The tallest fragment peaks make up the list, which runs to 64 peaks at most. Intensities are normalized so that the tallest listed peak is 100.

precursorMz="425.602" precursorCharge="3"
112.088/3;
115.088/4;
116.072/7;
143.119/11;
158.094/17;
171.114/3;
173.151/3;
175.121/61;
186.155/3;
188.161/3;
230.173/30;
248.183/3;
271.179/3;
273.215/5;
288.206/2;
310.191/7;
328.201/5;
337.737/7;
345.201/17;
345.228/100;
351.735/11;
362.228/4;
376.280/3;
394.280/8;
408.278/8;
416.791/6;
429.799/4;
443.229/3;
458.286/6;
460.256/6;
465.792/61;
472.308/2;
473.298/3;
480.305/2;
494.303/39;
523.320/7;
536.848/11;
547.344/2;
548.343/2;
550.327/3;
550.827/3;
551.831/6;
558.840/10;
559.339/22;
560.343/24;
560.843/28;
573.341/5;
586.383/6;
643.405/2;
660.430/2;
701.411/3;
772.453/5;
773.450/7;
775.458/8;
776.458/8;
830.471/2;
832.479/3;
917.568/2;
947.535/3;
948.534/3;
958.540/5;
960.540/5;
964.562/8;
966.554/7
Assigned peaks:
175.121,y1
288.206,y2
345.228,y3
460.256,y4
573.341,y5
345.201,b1
351.735,b2^2
408.278,b3^2
465.792,b4^2
494.303,b5^2
158.094,y1-NH3
271.179,y2-NH3
328.201,y3-NH3
443.229,y4-NH3
143.119,internal GI-CO
171.114,internal GI
586.383,internal K(+229.16)LD
643.405,internal K(+229.16)LDG
112.088,Imm-R-NH3
230.173,cleaved tag
ID: (+229.16)-DK(+229.16)LDGIR
P(correct): 99%
Chemical formula: C50[13C]8H101N13[15N]2O16
Backbone bonds with an ion: 6 of 6
Protein match: Uncharacterized protein (Dhaf_0837, B8FX14)
Position in protein: 206-212
Neutral mass: 1273.784 Da

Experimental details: The specimen is from Desulfitobacterium hafniense DCB-2. The sample: strain: DCB-2; material: cells; extract: OFF-Gel peptide fraction; fraction: 07. The digestion used trypsin. Data were collected with HCD fragmentation on Orbitrap Fusion Lumos.